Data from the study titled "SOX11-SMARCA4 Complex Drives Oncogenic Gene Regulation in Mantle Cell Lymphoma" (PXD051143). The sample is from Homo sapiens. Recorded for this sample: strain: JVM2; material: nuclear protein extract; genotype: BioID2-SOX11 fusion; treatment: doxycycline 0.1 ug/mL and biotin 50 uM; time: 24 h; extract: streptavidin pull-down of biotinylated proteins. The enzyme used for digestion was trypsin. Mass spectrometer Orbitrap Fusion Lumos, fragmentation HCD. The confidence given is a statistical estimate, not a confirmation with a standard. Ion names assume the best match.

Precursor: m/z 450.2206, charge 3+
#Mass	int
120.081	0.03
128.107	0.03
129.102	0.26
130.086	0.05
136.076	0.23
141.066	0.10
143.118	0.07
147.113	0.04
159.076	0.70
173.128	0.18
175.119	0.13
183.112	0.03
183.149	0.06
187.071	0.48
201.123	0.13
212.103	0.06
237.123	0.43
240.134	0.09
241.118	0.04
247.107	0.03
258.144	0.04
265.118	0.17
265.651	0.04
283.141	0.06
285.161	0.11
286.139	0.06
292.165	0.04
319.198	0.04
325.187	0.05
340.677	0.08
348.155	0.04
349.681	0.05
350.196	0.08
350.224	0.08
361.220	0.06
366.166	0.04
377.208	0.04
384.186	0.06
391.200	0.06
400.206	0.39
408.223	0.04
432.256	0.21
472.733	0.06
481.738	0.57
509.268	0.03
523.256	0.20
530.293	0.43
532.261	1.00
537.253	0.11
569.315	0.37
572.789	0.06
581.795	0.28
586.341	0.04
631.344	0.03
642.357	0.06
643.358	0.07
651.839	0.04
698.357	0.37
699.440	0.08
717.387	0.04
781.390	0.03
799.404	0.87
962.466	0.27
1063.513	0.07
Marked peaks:
y1: 175.12
y2: 361.22
y3: 432.26
y4: 569.32
y4²⁺: 285.16
y5: 698.36
y5²⁺: 349.68
y6: 799.40
y6²⁺: 400.21
y7: 962.47
y7²⁺: 481.74
y8: 1063.51
y8²⁺: 532.26
y9²⁺: 581.80
b2: 187.07
b3: 286.14
y5-H2O²⁺: 340.68
y6-H2O: 781.39
y6-H2O²⁺: 391.20
y7-H2O²⁺: 472.73
y8-H2O²⁺: 523.26
y9-H2O²⁺: 572.79
a2: 159.08
a3: 258.14
int. VT-CO: 173.13
int. VT-H2O: 183.11
int. VT: 201.12
int. TY-CO: 237.12
int. TY-H2O: 247.11
int. TY: 265.12
int. TYT-H2O: 348.16
int. TYT: 366.17
Imm-Y: 136.08
Proposed sequence: DAVTYTEHAK[Carboxymethyl]R - 0.75